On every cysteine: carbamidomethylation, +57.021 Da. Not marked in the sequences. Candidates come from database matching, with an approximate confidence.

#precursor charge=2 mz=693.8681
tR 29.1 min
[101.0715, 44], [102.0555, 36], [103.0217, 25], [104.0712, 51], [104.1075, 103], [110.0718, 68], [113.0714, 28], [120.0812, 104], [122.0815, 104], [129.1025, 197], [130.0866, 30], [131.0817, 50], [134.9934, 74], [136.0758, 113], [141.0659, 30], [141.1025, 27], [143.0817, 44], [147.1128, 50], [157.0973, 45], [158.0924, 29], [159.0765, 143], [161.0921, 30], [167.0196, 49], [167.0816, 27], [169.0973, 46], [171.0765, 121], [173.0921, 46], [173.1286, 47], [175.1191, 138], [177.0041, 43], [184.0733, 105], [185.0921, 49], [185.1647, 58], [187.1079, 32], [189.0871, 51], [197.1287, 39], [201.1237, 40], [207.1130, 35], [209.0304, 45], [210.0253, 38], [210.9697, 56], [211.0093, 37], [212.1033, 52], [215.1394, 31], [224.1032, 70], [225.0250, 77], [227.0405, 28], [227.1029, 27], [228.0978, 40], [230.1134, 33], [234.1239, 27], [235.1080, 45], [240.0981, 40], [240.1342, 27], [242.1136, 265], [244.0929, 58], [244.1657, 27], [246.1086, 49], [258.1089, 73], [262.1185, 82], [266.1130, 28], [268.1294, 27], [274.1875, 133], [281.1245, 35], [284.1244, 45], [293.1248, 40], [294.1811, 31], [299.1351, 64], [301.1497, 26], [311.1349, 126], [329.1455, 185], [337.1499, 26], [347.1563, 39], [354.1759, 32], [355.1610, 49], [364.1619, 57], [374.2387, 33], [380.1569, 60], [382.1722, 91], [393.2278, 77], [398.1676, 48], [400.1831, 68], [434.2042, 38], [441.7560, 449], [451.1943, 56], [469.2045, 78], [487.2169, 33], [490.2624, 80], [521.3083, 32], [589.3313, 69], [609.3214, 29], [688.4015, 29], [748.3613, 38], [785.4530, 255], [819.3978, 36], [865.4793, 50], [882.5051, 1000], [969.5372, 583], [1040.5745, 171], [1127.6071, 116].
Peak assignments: 175.1191 (y1 +R); 274.1875 (y2 +V); 490.2624 (y4 +SE); 589.3313 (y5 +V); 688.4015 (y6 +V); 785.4530 (y7 +P); 393.2278 (y7^2); 882.5051 (y8 +P); 441.7560 (y8^2); 969.5372 (y9 +S); 1040.5745 (y10 +A); 1127.6071 (y11 +S); 159.0765 (b2 +AS); 347.1563 (b4 +TS); 158.0924 (y1-NH3); 865.4793 (y8-NH3); 141.0659 (b2-H2O); 242.1136 (b3-H2O); 329.1455 (b4-H2O); 400.1831 (b5-H2O); 487.2169 (b6-H2O); 131.0817 (a2); 157.0973 (int. SP-CO); 161.0921 (int. ST-CO); 167.0816 (int. SP-H2O); 169.0973 (int. VS-H2O); 171.0765 (int. ST-H2O); 185.0921 (int. SP); 187.1079 (int. VS); 189.0871 (int. ST); 197.1287 (int. PV); 228.0978 (int. SAS-H2O); 246.1086 (int. SAS); 294.1811 (int. PPV); 609.3214 (int. PPVVSE); 102.0555 (imm(E))
Peptide matches:
#1 ASTSASPPVVSEVR, 99%
Elemental formula: C58H99N17O22; Theoretical neutral mass: 1385.7151 Da; Matched intensity: 57%; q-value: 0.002; Cleavage: one end was not made by the enzyme; Residues whose order the peaks leave open: A1-S2, S11-E12

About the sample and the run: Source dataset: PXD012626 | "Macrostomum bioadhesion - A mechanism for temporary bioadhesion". The sample derives from Macrostomum lignano. Experimental condition: strain: DV1. Digestion protease: trypsin. Fragment spectra were generated by HCD and measured on Q Exactive.